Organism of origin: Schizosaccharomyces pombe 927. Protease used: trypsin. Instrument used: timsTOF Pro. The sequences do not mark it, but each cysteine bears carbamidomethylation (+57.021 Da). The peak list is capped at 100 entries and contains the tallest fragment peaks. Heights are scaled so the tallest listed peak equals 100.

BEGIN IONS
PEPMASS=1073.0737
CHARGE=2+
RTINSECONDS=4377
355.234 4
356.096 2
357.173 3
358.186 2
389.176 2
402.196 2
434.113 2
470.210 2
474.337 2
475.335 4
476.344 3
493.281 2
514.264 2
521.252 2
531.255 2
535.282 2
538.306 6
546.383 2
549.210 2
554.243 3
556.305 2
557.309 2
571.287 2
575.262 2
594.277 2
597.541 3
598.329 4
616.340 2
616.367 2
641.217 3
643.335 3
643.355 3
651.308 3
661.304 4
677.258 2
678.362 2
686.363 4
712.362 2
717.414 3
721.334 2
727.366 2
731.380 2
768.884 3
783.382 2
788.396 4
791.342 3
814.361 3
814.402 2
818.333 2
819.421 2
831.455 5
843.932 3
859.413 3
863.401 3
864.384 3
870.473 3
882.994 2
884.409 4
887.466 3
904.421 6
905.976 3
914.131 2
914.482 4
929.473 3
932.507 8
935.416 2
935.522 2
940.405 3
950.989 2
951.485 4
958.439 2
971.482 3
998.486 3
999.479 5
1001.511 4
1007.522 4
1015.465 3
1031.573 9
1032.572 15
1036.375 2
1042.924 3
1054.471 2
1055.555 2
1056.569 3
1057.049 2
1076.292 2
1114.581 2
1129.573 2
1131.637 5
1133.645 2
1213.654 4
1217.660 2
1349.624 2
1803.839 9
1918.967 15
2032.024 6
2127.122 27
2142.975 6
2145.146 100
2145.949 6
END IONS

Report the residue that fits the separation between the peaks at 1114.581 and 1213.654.
The gap amounts to 99.073; the matching residue is valine (V) at residue mass 99.068.

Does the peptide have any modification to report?
No.

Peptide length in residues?
Peptide length = 21 residues.

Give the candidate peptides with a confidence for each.
ILQSNSSGDIVVTNDGATILK
Estimated confidence: 0.99

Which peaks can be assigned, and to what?
m/z 474.337: y(4)
m/z 717.414: y(7)
m/z 831.455: y(8)
m/z 932.507: y(9)
m/z 1031.573: y(10)
m/z 1918.967: y(19)
m/z 2032.024: y(20)
m/z 355.234: b(3)
m/z 556.305: b(5)
m/z 643.335: b(6)
m/z 1114.581: b(11)
m/z 1213.654: b(12)
m/z 914.482: y(9)-H2O
m/z 557.309: y(11)-NH3^2+
m/z 843.932: y(17)-NH3^2+
m/z 950.989: y(19)-H2O^2+
m/z 951.485: y(19)-NH3^2+
m/z 1007.522: y(20)-H2O^2+
m/z 538.306: b(5)-H2O
m/z 712.362: b(7)-H2O
m/z 884.409: b(9)-H2O
m/z 998.486: b(10)-NH3
m/z 2145.146: precursor

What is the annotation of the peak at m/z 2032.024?
The peak at m/z 2032.024 comes from y(20), that is, the last 20 residues (LQSNSSGDIVVTNDGATILK), charge 1+.

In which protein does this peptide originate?
Probable T-complex protein 1 subunit beta (cct2, Q10147), residues 48 to 68.

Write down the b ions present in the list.
b3, b5, b6, b11 and b12.

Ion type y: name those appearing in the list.
y4, y7, y8, y9, y10, y19 and y20.